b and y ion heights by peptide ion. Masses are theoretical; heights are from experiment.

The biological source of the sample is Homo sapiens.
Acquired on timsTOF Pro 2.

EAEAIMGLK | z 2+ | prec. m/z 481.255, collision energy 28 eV
260.197:83 y2
317.218:34 y3
448.259:95 y4
561.343:57 y5
632.380:100 y6
761.423:31 y7
832.460:77 y8

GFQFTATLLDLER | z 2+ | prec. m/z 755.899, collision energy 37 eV
205.097:100 b2
333.156:64 b3
532.273:64 y4
645.357:28 y5
652.309:11 b6
758.441:52 y6
859.488:38 y7
866.441:57 b8
930.525:17 y8
1031.573:54 y9

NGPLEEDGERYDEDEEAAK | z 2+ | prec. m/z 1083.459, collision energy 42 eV
418.230:93 y4
547.272:100 y5
755.321:59 b7
791.342:24 y7
906.369:22 y8

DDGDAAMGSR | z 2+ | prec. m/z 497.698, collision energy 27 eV
231.061:6 b2
262.151:6 y2
288.083:20 b3
319.172:46 y3
403.110:12 b4
450.213:63 y4
474.147:9 b5
521.250:100 y5
545.184:12 b6
592.287:39 y6
676.224:4 b7
707.314:35 y7
733.246:2 b8
764.336:48 y8

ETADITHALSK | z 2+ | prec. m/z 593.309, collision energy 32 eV
231.098:47 b2
234.145:54 y2
302.135:67 b3
347.229:47 y3
417.162:33 b4
418.266:29 y4
530.246:37 b5
555.325:91 y5
656.373:78 y6
768.352:13 b7
769.457:45 y7
839.389:29 b8
884.484:100 y8
952.473:31 b9
955.521:47 y9
1039.505:27 b10
1056.568:17 y10